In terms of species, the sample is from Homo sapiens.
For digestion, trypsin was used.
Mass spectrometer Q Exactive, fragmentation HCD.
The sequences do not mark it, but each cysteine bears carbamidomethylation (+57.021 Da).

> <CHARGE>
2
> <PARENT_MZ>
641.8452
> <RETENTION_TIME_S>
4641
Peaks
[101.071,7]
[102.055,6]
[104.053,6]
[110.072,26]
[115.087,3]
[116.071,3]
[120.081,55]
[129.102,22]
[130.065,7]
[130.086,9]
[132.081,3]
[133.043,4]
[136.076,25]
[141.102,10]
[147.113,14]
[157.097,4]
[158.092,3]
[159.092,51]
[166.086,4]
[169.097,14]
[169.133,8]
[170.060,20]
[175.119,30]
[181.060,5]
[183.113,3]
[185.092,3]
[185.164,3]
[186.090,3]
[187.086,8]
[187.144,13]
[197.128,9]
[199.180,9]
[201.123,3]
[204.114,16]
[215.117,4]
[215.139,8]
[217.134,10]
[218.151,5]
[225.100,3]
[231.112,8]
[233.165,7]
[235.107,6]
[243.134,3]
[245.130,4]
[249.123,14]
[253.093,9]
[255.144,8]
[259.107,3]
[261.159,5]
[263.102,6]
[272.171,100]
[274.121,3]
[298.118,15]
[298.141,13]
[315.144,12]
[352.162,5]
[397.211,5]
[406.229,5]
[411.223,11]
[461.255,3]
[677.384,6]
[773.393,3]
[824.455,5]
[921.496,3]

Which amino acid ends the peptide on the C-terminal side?
The residue is arginine (R).

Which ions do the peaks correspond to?
mz,ion
175.119,y1
272.171,y2
773.393,y6
197.128,b2
397.211,b4
158.092,y1-NH3
255.144,y2-NH3
169.133,a2
298.141,internal PAE
411.223,internal PAEL
102.055,immonium E
133.043,immonium C(cam)

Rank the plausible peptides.
VPAELICLDPR
Match probability: 99%

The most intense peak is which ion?
Peak at m/z 272.171, assigned y2: the last 2 residues (PR), charge 1+.

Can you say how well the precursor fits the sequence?
Error +0.6 ppm vs. calculated m/z 641.8448.

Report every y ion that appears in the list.
y1, y2 and y6.

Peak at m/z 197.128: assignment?
Assignment for m/z 197.128: b2, i.e. the first 2 residues (VP), charge 1+.